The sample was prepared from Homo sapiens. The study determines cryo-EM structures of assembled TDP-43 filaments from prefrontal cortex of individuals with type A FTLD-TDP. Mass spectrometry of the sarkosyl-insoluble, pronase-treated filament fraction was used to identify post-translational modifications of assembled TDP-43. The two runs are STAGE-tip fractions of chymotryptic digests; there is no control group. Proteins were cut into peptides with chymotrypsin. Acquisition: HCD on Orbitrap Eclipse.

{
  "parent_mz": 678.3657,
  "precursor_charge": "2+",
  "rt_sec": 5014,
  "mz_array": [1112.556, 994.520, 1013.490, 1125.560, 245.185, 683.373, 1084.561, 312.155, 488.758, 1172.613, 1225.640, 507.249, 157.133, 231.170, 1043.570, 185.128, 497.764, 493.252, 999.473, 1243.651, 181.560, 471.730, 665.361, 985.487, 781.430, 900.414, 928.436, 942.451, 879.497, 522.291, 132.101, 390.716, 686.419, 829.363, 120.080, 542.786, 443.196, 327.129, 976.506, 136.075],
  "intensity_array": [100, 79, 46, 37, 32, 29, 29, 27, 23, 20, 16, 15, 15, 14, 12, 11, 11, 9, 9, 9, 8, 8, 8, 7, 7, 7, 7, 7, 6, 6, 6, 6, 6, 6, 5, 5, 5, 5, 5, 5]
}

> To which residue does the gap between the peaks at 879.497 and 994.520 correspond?
The peaks are 115.023 apart, matching aspartate (D) with residue mass 115.027.

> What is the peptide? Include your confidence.
GGTEKPLPVDMVL
Confidence in the match: 0.99

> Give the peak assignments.
994.520 → b10
1125.560 → b11
683.373 → b7
312.155 → int(PVD)
488.758 → b10-H2O++
231.170 → y2
497.764 → b10++
665.361 → b7-H2O
879.497 → b9
522.291 → int(PLPVD)
132.101 → y1
390.716 → b8++
443.196 → int(PVDM)
327.129 → b4-H2O
976.506 → b10-H2O

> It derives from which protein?
Aquaporin-4 (AQP4, P55087), residues 60 to 72.

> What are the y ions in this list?
y1 and y2.

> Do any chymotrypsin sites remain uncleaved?
The peptide contains none.